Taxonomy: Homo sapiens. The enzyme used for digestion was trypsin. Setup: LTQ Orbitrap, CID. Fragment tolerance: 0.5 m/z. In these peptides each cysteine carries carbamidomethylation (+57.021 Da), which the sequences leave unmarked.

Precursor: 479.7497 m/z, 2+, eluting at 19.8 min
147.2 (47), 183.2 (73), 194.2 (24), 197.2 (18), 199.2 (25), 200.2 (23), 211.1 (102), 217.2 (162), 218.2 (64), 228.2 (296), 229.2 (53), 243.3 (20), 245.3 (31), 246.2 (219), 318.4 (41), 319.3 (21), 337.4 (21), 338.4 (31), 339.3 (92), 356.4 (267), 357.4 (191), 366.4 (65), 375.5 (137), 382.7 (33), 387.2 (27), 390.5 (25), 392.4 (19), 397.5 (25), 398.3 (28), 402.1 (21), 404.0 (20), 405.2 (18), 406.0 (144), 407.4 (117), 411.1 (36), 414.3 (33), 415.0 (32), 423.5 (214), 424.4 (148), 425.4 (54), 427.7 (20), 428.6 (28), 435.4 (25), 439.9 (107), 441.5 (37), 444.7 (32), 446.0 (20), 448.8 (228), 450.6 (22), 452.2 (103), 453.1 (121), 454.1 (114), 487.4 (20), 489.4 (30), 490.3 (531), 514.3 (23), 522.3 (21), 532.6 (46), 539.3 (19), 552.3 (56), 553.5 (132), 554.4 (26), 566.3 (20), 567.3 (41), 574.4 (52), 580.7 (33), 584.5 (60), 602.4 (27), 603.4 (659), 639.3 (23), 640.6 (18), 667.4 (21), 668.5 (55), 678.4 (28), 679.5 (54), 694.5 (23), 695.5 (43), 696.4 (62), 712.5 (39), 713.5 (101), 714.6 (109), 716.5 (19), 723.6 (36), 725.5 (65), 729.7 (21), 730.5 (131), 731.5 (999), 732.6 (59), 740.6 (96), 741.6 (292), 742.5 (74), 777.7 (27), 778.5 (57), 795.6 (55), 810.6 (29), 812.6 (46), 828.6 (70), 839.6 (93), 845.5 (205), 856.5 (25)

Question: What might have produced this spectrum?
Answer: LNQIDEVK [99%]

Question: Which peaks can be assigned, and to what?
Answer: 147.2 is y1 | 211.1 is b2-NH3 | 228.2 is b2 | 246.2 is y2 | 339.3 is b3-NH3 | 356.4 is b3 | 423.5 is y7²⁺ | 490.3 is y4 | 567.3 is b5-NH3 | 584.5 is b5 | 603.4 is y5 | 695.5 is b6-H2O | 696.4 is b6-NH3 | 713.5 is b6 | 731.5 is y6 | 732.6 is y6+i | 812.6 is b7 | 845.5 is y7

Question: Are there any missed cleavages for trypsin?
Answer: Count: 0.

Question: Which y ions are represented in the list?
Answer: y1, y2, y4, y5, y6 and y7.

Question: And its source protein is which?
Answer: Alpha-2-HS-glycoprotein (AHSG, P02765), residues 60 to 67.

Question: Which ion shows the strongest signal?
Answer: The m/z 731.5 peak is y6, meaning the last 6 residues (QIDEVK), charge 1+.